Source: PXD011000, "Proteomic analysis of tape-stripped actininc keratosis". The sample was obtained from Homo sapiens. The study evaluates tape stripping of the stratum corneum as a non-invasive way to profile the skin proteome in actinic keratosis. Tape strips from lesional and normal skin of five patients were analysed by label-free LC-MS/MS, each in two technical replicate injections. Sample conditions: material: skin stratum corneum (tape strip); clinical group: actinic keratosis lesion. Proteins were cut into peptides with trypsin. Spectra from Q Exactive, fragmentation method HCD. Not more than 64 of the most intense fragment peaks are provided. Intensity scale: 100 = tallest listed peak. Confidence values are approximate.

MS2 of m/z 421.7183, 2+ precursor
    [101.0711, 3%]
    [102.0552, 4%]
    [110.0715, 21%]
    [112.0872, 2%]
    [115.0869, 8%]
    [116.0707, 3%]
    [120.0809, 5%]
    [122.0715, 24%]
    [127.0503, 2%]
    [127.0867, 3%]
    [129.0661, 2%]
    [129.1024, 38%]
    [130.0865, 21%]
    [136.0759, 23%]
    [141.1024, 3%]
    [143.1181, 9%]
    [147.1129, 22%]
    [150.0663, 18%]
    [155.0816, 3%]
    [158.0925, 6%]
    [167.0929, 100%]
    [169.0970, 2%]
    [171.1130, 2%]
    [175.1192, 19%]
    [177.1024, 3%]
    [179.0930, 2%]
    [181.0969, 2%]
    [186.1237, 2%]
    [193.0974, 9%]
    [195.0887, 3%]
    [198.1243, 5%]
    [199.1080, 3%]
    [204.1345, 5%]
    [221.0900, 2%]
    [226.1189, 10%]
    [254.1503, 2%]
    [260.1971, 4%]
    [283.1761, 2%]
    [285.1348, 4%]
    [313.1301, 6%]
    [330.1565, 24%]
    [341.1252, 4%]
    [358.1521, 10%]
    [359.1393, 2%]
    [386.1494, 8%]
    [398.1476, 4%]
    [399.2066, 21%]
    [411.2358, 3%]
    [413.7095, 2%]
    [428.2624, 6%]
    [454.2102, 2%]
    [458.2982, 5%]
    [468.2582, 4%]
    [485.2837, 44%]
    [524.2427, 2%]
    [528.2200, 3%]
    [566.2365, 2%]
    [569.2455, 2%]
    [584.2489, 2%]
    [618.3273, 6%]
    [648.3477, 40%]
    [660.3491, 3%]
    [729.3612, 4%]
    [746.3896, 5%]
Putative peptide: H(cam)YGPGVR, probability 45%; else (cam)-HYGPGVR, probability 40%
Same sequence; the site is what is uncertain.
From protein: F-box only protein 50 (NCCRP1, Q6ZVX7); Taxon: Homo sapiens
Identified fragments, taking the likeliest candidate: y1 at 175.12, y4 at 428.26, y5 at 485.28, y6 at 648.35, b2 at 358.15, b5 at 569.25, y1-NH3 at 158.09, y4-NH3 at 411.24, y5-NH3 at 468.26, a1 at 167.09, a2 at 330.16, int(GP-CO) at 127.09, int(GP) at 155.08, int(PGV) at 254.15, H immonium at 110.07, R-NH3 immonium at 112.09, Y immonium at 136.08